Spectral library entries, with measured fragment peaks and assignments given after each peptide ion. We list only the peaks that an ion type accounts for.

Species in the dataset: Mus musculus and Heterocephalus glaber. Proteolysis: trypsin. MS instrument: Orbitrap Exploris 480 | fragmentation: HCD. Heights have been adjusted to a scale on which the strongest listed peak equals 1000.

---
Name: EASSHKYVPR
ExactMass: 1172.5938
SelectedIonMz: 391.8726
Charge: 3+
mz_values: [785.358, 662.399, 622.294, 534.306, 522.783, 494.195, 487.264, 478.259, 443.749, 440.226, 400.233, 385.869, 371.242, 353.195, 325.179, 312.129, 294.118, 272.172, 266.161, 255.147, 225.098, 183.077, 175.119, 173.093, 158.093, 136.076, 110.071]
intensity_values: [67, 552, 127, 885, 158, 49, 432, 92, 187, 76, 292, 268, 278, 47, 88, 80, 89, 1000, 102, 169, 189, 150, 348, 92, 59, 181, 406]
ion: ["b7-H2O", "y5", "b6-H2O", "y4", "y9++", "b5-H2O", "y8++", "y8-H2O++", "y7++", "internal SSHK", "y6++", "precursor-H2O+++", "y3", "internal SHK", "y8+++", "internal SSH", "internal SSH-H2O", "y2", "internal HK", "y2-NH3", "internal SH", "b2-H2O", "y1", "a2", "y1-NH3", "immonium Y", "immonium H"]
Estimated confidence: 0.99

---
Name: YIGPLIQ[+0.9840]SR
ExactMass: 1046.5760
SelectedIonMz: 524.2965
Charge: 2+
mz_values: [884.521, 771.437, 754.416, 714.416, 617.363, 515.784, 504.276, 391.192, 357.711, 334.176, 277.155, 268.167, 262.150, 249.160, 211.145, 183.149, 175.119, 155.082, 136.076, 127.087]
intensity_values: [76, 1000, 62, 134, 117, 59, 166, 99, 84, 33, 64, 49, 109, 495, 25, 34, 49, 69, 399, 59]
ion: ["y8", "y7", "y7-NH3", "y6", "y5", "precursor-NH3++", "y4", "y3", "y6++", "b3", "b2", "internal IGP", "y2", "a2", "internal PL", "internal PL-CO", "y1", "internal GP", "immonium Y", "internal GP-CO"]
Estimated confidence: 0.99

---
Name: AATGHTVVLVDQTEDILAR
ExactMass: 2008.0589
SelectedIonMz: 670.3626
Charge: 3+
mz_values: [1192.626, 1159.595, 1141.578, 1064.573, 1060.530, 1043.508, 1042.518, 949.551, 945.501, 931.541, 928.478, 927.494, 850.479, 832.471, 822.486, 817.443, 799.433, 737.395, 719.385, 716.394, 709.399, 698.387, 638.327, 620.315, 610.333, 587.351, 539.258, 521.248, 511.261, 472.324, 464.249, 459.213, 438.214, 425.746, 410.217, 369.201, 359.241, 346.124, 345.143, 343.163, 342.213, 328.187, 328.114, 327.132, 319.669, 246.157, 244.093, 231.098, 216.099, 215.103, 213.160, 213.087, 203.103, 201.124, 187.108, 185.166, 175.119, 143.082, 115.086, 110.072]
intensity_values: [35, 89, 39, 116, 547, 149, 117, 178, 199, 36, 282, 96, 854, 146, 74, 760, 42, 1000, 161, 638, 83, 74, 452, 193, 70, 495, 224, 63, 25, 428, 96, 31, 111, 82, 53, 33, 277, 37, 38, 26, 45, 50, 33, 42, 22, 182, 126, 24, 23, 73, 82, 32, 33, 26, 27, 79, 155, 33, 26, 60]
ion: ["b12", "y10", "y10-H2O", "b11", "y9", "y9-NH3", "y9-H2O", "b10", "y8", "b10-H2O", "y8-NH3", "y8-H2O", "b9", "b9-H2O", "a9", "y7", "y7-H2O", "b8", "b8-H2O", "y6", "a8", "y6-H2O", "b7", "b7-H2O", "a7", "y5", "b6", "b6-H2O", "a6", "y4", "y8-H2O++", "internal TEDI", "b5", "b9++", "a5", "b8++", "y3", "internal TED", "internal DQT", "internal VDQ", "y3-NH3", "internal LVD", "internal TED-H2O", "internal DQT-H2O", "b7++", "y2", "internal DQ", "internal TE", "internal DQ-CO", "internal VD", "internal VL", "internal TE-H2O", "internal TE-CO", "internal TV", "internal VD-CO", "internal VL-CO", "y1", "b2", "a2", "immonium H"]
Estimated confidence: 0.99

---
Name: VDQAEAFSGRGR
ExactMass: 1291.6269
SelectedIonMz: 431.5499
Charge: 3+
mz_values: [950.495, 933.445, 879.439, 750.400, 679.363, 662.342, 597.287, 588.775, 539.773, 531.262, 530.771, 522.257, 515.270, 475.743, 440.227, 375.702, 340.188, 215.104, 187.108, 175.119, 120.081]
intensity_values: [66, 50, 65, 78, 71, 148, 1000, 133, 616, 465, 210, 70, 206, 676, 262, 329, 80, 186, 407, 306, 56]
ion: ["y9", "y9-NH3", "y8", "y7", "y6", "y6-NH3", "y11++", "y11-NH3++", "y10++", "b10++", "y10-H2O++", "b10-H2O++", "y5-NH3", "y9++", "y8++", "y7++", "y6++", "b2", "a2", "y1", "immonium F"]
Estimated confidence: 0.99

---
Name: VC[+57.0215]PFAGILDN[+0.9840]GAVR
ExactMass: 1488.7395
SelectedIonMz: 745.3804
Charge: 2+
mz_values: [1230.654, 1133.588, 986.531, 915.495, 632.305, 615.831, 402.246, 316.169, 260.105, 175.118]
intensity_values: [1000, 274, 527, 452, 249, 161, 346, 168, 181, 140]
ion: ["y12", "y11", "y10", "y9", "y6", "y12++", "y4", "internal PFA", "b2", "y1"]
Estimated confidence: 0.98